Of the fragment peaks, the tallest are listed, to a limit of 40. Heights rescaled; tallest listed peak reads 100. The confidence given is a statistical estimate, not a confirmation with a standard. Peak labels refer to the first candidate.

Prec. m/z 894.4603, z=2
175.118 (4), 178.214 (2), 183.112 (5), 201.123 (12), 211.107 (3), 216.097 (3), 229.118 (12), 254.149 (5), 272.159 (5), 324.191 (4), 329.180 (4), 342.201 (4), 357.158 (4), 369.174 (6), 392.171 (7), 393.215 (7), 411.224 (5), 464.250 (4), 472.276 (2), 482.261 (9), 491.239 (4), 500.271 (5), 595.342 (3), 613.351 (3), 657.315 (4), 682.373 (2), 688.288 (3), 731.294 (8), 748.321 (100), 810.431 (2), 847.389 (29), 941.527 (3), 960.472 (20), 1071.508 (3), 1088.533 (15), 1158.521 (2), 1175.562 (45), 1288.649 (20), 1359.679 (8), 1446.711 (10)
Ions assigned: y1 at 175.118; y3 at 392.171; y4 at 491.239; y6 at 748.321; y7 at 847.389; y8 at 960.472; y9 at 1088.533; y10 at 1175.562; y11 at 1288.649; y12 at 1359.679; y13 at 1446.711; b2 at 229.118; b3 at 342.201; b5 at 500.271; b6 at 613.351; b9 at 941.527; y6-NH3 at 731.294; y9-NH3 at 1071.508; b2-H2O at 211.107; b3-H2O at 324.191; b4-H2O at 411.224; b5-H2O at 482.261; b6-H2O at 595.342; b7-H2O at 682.373; b8-H2O at 810.431; a2 at 201.123; a5 at 472.276; internal SQ at 216.097; internal LSA-H2O at 254.149; internal LSA at 272.159; internal LSQ at 329.180; internal VPC(cam) at 357.158
Best candidate: EVLSALSQLVPC(cam)VGC(cam)R (firm, 99%)
Mods: carbamidomethylation on C12 and carbamidomethylation on C15 | Molecular formula: C75H130N22O24S2 | Precursor error: -0.5 ppm | Explained intensity: 91% | Backbone bonds with an ion: 12 of 15 | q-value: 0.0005 | Stretches of unproven order: E1-V2, P11-C12, G14-C15

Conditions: Proteins were subjected to digestion with trypsin. Note that the instrument was Orbitrap Fusion Lumos.